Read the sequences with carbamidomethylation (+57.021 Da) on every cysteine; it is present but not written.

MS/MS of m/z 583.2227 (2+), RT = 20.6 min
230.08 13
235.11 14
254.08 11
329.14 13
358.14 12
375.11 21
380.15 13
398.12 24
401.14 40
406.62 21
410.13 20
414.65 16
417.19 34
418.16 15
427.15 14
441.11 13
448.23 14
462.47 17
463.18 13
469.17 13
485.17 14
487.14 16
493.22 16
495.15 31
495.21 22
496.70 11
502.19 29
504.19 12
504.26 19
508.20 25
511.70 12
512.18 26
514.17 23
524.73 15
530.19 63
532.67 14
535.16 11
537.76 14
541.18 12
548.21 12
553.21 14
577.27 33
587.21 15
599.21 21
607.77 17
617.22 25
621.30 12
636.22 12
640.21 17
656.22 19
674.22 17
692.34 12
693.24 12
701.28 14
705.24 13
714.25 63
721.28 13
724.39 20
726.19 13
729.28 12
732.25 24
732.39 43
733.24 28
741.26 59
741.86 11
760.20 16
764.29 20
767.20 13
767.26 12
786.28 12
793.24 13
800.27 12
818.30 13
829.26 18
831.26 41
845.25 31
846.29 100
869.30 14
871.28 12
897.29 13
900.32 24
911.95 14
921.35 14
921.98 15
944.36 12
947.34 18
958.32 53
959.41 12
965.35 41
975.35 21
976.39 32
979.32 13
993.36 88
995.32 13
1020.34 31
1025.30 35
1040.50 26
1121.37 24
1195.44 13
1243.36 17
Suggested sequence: NDGGGEGSGDFPG (99%)
Modifications: none; Calculated mass: 1164.4320 Da; Precursor error: -1.0 ppm; Order not fixed by the main ion series: N1-D2, G9-D10, P12-G13
Interpreted peaks:
b10	846.29
b11	993.36
b6	530.19
b5	401.14
b6-H2O	512.18
b11-H2O	975.35
b8-H2O	656.22
b10-NH3	829.26
b8	674.22
b7	587.21
b2	230.08

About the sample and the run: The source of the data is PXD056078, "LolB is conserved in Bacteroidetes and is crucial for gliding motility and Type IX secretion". The sample material stems from Flavobacterium johnsoniae. The digesting enzyme was trypsin. Spectra from timsTOF Pro.